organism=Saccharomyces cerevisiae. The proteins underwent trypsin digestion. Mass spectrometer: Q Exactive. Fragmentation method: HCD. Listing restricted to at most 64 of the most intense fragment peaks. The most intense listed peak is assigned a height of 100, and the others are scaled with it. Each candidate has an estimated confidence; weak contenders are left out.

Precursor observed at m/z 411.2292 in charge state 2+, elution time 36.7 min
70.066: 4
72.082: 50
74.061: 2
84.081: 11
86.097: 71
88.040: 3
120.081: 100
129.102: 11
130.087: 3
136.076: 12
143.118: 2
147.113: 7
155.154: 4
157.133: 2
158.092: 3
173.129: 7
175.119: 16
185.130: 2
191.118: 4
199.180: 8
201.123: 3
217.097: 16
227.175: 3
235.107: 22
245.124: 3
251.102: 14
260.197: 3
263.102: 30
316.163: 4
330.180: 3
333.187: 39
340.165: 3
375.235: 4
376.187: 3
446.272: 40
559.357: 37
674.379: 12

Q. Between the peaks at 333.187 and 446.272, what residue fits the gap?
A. gap=113.085; residue=leucine or isoleucine (L/I); residue mass=113.084

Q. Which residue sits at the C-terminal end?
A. That is arginine (R).

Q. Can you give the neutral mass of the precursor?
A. Neutral mass = 2 × (m/z − 1.00728) = 820.444 Da.

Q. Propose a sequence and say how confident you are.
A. FDILSAR, 99%

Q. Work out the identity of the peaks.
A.
120.08,F immonium
86.10,L/I immonium
446.27,y4
333.19,y3
559.36,y5
263.10,b2
235.11,a2
175.12,y1
674.38,y6
199.18,internal-IL-CO
173.13,internal-LS-CO
316.16,y3-NH3
201.12,internal-LS
158.09,y1-NH3
88.04,D immonium
376.19,b3
227.18,internal-IL

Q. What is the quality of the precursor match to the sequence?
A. The theoretical value, m/z 411.2294, yields a relative error of -0.6 ppm.

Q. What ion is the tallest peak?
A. The peak at m/z 120.081 is F immonium: the immonium ion of phenylalanine.

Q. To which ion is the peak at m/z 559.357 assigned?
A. What appears at m/z 559.357 is y5, namely the last 5 residues (ILSAR), charge 1+.